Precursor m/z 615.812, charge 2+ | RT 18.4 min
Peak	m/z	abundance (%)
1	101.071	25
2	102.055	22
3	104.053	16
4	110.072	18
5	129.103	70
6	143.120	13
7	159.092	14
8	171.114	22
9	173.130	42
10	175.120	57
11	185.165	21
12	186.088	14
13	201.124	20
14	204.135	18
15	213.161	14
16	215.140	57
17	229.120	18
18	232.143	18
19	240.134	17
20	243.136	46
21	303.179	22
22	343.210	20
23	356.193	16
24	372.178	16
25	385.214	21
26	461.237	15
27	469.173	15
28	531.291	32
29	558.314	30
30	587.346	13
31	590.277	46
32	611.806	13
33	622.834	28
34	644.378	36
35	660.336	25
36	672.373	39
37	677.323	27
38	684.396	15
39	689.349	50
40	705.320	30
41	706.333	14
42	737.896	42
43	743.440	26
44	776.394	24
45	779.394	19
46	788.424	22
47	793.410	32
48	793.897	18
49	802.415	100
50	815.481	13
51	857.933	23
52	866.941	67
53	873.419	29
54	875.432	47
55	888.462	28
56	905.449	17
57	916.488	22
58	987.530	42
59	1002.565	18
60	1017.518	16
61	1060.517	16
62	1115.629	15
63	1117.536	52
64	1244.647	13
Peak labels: 101.071 Q immonium, 102.055 E immonium, 129.103 y1-H2O, 143.120 a2, 159.092 W immonium, 171.114 b2, 204.135 y2, 356.193 b4, 461.237 y5, 590.277 y6, 689.349 y7, 875.432 y8, 1060.517 y10, 1117.536 y11
Possible identities:
1. IGGQWVEGAEGK [99%]
Modifications: none; Elemental formula: C54H83N15O18; Intensity explained: 24%; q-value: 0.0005; Protein: Aldehyde dehydrogenase B (DEACI_0771, A0A8S0WW96); Residues: 13-24; Protein's organism: Acididesulfobacillus acetoxydans; Precursor neutral mass: 1229.609 Da

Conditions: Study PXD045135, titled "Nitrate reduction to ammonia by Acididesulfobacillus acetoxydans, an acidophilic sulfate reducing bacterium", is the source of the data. Species of origin: Acididesulfobacillus acetoxydans. Sample details: strain: DSM 29876; material: cells; medium: anoxic basal medium with glycerol and yeast extract; time: mid-exponential phase; treatment: nitrate as electron acceptor (20 mM nitrate). Proteolysis was carried out with trypsin. Acquired on Orbitrap Exploris 480 with HCD.